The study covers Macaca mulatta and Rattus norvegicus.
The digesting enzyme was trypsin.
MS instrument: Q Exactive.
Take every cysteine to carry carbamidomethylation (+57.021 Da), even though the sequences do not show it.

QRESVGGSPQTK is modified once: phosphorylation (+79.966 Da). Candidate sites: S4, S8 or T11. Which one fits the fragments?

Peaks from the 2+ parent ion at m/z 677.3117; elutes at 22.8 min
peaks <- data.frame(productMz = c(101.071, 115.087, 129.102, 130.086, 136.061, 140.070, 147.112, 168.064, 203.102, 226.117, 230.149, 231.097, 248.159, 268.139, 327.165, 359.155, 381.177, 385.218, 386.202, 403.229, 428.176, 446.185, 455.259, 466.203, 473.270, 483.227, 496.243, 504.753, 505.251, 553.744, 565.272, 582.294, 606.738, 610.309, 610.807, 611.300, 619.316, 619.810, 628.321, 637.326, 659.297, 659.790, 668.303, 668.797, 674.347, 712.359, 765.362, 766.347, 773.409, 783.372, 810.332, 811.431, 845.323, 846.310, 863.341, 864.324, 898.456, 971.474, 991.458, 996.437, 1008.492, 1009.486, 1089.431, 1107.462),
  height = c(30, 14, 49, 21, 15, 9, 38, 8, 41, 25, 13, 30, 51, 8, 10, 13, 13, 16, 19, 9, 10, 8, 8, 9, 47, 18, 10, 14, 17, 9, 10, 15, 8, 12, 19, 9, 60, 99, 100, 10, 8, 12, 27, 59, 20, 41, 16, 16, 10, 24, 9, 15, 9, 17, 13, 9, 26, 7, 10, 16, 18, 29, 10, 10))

A modification at S4 accounts for y7 at 674.347 and y8 at 773.409, whereas one at S8 does not. Placement on S4 fits y2 at 248.159, y4 at 473.270 and y7 at 674.347; placement on T11 does not. site: S4 | peptide: QRES[Phospho]VGGSPQTK.

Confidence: 98%
Peak identities: 147.112 [y1], 248.159 [y2], 473.270 [y4], 674.347 [y7], 773.409 [y8], 129.102 [y1-H2O], 130.086 [y1-NH3], 230.149 [y2-H2O], 455.259 [y4-H2O], 971.474 [y10-H3PO4], 268.139 [b2-NH3], 483.227 [b4-H3PO4], 582.294 [b5-H3PO4], 783.372 [b8-H3PO4], 863.341 [b8-H2O], 864.324 [b8-NH3], 1008.492 [b10-H3PO4], 1089.431 [b10-NH3], 504.753 [b10-H3PO4 2+], 101.071 [a1], 628.321 [prec-H3PO4 2+], 668.303 [prec-H2O 2+], 668.797 [prec-NH3 2+], 226.117 [PQ internal], 327.165 [PQT internal], 505.251 [b10-H3PO4 2+ isotope]